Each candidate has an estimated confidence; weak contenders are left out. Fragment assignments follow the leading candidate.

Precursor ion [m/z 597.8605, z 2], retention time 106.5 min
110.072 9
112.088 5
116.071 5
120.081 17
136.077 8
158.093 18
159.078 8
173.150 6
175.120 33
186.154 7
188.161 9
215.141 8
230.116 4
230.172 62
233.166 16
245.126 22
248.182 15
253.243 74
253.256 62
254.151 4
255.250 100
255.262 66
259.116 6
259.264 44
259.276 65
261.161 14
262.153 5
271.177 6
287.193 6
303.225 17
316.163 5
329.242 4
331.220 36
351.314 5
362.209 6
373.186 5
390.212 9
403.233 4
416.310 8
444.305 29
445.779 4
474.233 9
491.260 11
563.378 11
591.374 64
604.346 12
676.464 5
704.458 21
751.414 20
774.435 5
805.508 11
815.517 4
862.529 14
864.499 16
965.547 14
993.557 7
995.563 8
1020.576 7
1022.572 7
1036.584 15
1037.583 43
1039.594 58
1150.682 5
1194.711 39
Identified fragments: 175.120 (y(1)), 262.153 (y(2)), 390.212 (y(4)), 491.260 (y(5)), 604.346 (y(6)), 751.414 (y(7)), 864.499 (y(8)), 331.220 (b(1)), 444.305 (b(2)), 591.374 (b(3)), 704.458 (b(4)), 805.508 (b(5)), 862.529 (b(6)), 158.093 (y(1)-NH3), 245.126 (y(2)-NH3), 316.163 (y(3)-NH3), 373.186 (y(4)-NH3), 474.233 (y(5)-NH3), 303.225 (a(1)), 416.310 (a(2)), 563.378 (a(3)), 676.464 (a(4)), 1194.711 (prec), 230.116 (int(TGA)), 362.209 (int(FIT)), 112.088 (immonium R-NH3), 120.081 (immonium F), 230.172 (cleaved tag)
Suggested sequence: (tmt)-TIFITGASR
Est. probability: 0.99
Other contenders: nothing close
Modified residues: a TMT 6/10/11-plex tag on the N-terminus | Theoretical neutral mass: 1193.6971 Da | Matched intensity: 41% | Bond coverage: 8 of 8 | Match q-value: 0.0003 | Protein: Hydroxysteroid dehydrogenase-like protein 2 (MGAL_10B011465, A0A8B6BVE0) | Species: Mytilus galloprovincialis

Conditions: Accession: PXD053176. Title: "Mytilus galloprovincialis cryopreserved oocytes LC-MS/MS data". Species of origin: Mytilus galloprovincialis. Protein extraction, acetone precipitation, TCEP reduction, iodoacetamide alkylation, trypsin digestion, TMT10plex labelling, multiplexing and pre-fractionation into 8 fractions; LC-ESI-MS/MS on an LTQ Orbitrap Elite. The sample: material: oocytes; multiplexed conditions: seawater control, DMSO 1.5 M, ethylene glycol 1.5 M, each cryoprotectant with flash freezing or monitored slow freezing; fraction: 8. Enzyme: trypsin. Acquired on LTQ Orbitrap Elite.